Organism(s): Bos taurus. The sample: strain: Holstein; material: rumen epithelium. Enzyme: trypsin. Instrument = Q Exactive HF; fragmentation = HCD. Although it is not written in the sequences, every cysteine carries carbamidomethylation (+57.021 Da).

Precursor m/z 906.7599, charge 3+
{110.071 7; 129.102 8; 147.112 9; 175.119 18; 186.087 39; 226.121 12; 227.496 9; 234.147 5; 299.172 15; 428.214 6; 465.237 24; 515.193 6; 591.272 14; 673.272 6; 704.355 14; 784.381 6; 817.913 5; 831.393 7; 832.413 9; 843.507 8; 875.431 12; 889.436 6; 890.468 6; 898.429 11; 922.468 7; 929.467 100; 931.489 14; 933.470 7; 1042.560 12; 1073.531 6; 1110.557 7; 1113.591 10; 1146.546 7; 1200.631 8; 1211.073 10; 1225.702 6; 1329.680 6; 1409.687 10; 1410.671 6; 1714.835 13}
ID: ANLEEMSTKPCQESALPQISEAER, probability 99%
PTMs: only the fixed ones | Chemical formula: C111H184N32O43S2 | Precursor error: -2.1 ppm | Bond coverage: 13 of 23 | Source protein: LRR binding FLII interacting protein 1 (LRRFIP1, A0A3Q1MHP5) | Location: 669-692 | Protein's organism: Bos taurus | Neutral mass: 2717.258 Da
Marked peaks:
175.12: y1
186.09: b2
299.17: b3
428.21: b4
465.24: y8++
515.19: int(PCQE)
591.27: y5
704.36: y6
832.41: y7
929.47: y8
1042.56: y9
1113.59: y10
1200.63: y11
1329.68: y12
1714.84: y15